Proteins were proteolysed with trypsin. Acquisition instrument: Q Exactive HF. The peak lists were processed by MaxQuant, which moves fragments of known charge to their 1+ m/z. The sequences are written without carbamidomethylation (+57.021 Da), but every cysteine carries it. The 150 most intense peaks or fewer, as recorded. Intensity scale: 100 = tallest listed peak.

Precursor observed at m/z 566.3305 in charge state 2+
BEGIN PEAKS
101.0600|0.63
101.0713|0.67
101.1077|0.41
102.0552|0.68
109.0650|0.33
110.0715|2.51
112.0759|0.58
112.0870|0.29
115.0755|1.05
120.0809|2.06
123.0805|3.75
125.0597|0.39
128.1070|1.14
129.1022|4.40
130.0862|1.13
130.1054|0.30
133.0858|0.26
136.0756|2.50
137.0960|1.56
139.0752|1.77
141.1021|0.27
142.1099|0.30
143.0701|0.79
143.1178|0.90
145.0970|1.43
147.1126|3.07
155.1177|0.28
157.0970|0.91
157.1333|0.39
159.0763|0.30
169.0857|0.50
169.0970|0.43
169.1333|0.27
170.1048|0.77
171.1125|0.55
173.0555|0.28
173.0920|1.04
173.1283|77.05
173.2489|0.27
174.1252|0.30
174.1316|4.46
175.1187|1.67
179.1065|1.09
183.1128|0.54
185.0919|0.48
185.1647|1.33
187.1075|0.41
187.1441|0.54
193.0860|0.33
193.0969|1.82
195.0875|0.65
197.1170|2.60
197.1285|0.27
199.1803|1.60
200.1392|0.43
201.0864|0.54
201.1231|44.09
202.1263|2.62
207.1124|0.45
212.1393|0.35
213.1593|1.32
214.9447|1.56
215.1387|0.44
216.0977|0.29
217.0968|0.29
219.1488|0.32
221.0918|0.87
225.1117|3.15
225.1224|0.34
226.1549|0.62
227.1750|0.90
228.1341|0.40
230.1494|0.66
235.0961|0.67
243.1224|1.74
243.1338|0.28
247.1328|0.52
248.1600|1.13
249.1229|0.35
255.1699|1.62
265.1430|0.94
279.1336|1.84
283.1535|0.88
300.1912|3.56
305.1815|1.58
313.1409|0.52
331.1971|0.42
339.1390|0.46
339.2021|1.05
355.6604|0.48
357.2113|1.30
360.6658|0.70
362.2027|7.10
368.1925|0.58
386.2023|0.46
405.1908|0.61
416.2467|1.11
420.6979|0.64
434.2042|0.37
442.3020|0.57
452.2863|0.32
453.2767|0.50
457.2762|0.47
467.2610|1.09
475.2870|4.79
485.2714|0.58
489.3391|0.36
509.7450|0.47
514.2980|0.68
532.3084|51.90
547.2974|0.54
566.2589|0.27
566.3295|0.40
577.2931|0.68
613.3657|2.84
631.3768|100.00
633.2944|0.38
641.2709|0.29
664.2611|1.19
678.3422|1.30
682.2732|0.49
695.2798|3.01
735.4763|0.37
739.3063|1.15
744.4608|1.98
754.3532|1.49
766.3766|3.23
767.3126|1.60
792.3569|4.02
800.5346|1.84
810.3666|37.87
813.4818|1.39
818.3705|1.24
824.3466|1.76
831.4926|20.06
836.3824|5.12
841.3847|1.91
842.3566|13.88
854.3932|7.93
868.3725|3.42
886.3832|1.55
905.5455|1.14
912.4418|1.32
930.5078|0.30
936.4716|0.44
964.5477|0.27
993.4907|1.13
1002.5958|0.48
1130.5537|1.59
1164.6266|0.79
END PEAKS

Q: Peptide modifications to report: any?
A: No, there is none to report.

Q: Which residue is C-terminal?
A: Lysine, i.e. K.

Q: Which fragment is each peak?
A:
| m/z | ion |
|---|---|
| 147.1126 | y1+ +K |
| 248.1600 | y2+ +T |
| 305.1815 | y3+ +G |
| 362.2027 | y4+ +G |
| 475.2870 | y5+ +L |
| 532.3084 | y6+ +G |
| 631.3768 | y7+ +V |
| 744.4608 | y8+ +L |
| 831.4926 | y9+ +S |
| 416.2467 | y9++ |
| 129.1022 | y1-H2O+ |
| 130.0862 | y1-NH3+ |
| 230.1494 | y2-H2O+ |
| 457.2762 | y5-H2O+ |
| 514.2980 | y6-H2O+ |
| 613.3657 | y7-H2O+ |
| 813.4818 | y9-H2O+ |
| 283.1535 | b3-H2O+ |
| 566.3295 | prec++ |
| 143.1178 | internal GL-CO |
| 157.0970 | internal VG |
| 159.0763 | internal GT |
| 171.1125 | internal GL |
| 173.1283 | internal SL-CO |
| 183.1128 | internal SL-H2O |
| 185.1647 | internal LV-CO |
| 201.1231 | internal SL |
| 213.1593 | internal LV |
| 216.0977 | internal GGT |
| 228.1341 | internal GLG |
| 300.1912 | internal SLV |
| 357.2113 | internal SLVG |
| 101.1077 | immonium K |
| 112.0870 | immonium R-NH3 |
| 130.1054 | y1-H2O+ isotope |
| 174.1316 | internal SL-CO isotope |
| 202.1263 | internal SL isotope |

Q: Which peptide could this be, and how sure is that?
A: GSRSLVGLGGTK, 90%

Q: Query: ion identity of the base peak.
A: At m/z 631.3768: y7+, corresponding to the last 7 residues (VGLGGTK), charge 1+.